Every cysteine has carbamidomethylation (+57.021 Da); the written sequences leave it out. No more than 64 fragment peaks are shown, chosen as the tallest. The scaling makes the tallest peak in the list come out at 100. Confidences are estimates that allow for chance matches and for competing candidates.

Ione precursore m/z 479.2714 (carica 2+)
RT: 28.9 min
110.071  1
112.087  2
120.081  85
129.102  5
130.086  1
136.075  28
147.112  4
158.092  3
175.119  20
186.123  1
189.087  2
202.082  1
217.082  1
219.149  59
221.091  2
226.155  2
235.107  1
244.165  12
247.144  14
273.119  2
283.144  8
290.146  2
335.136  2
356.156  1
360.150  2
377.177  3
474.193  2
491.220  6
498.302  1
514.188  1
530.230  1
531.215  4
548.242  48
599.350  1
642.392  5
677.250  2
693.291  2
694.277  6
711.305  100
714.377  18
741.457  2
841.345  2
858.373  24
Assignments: y1 at 147.11, y2 at 244.17, y6 at 741.46, b2 at 217.08, b5 at 599.35, b6 at 714.38, y1-H2O at 129.10, y1-NH3 at 130.09, y2-H2O at 226.16, a2 at 189.09, immonium R-NH3 at 112.09
Candidate peptides:
* SELIRDPK, probability 60%
Neutral mass: 956.528 Da

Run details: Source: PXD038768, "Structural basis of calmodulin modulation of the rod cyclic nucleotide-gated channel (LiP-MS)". Organism of origin: Bos taurus. Rod outer segments in LiP buffer, calmodulin titration, 5 min proteinase K or water, boiled, deoxycholate, TCEP/iodoacetamide, trypsin/Lys-C, C18 cleanup; Easy-nLC 1200 C18 120 min gradient, Orbitrap Exploris 480, 41-window DIA; pooled DDA for library. Sample details: material: rod outer segment membranes. The protease used was trypsin. Instrument = Orbitrap Exploris 480; fragmentation = HCD.